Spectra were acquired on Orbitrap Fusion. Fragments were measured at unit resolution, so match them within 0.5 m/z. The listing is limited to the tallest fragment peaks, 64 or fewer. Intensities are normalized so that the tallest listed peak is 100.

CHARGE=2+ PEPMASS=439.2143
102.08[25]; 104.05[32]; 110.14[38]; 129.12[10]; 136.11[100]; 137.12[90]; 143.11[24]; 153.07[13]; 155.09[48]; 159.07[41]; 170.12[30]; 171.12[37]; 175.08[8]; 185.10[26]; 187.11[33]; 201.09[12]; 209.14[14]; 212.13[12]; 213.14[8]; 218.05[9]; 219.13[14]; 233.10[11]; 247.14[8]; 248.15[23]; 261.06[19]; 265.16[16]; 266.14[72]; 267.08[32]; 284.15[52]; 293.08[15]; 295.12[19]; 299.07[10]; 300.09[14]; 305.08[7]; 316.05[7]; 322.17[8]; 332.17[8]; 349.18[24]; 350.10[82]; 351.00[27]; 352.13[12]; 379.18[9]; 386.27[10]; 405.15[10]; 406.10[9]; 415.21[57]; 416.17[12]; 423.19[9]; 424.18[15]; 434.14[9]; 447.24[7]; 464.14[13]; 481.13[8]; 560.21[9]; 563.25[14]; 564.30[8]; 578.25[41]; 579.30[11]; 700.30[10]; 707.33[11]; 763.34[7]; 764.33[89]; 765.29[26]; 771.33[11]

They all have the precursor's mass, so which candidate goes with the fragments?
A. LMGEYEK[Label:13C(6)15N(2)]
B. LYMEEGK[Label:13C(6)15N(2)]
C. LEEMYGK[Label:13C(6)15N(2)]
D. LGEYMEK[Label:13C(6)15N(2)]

Option D: LGEYMEK[Label:13C(6)15N(2)].

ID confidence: 99%
Fragment annotation: 136.11 -> imm(Y), 764.33 -> y6, 415.21 -> y3, 284.15 -> y2, 155.09 -> y1, 578.25 -> y4, 171.12 -> b2, 104.05 -> imm(M), 765.29 -> y6 13C, 143.11 -> a2, 300.09 -> b3, 153.07 -> b2-H2O, 416.17 -> y3 13C, 707.33 -> y5, 579.30 -> y4 13C, 560.21 -> y4-H2O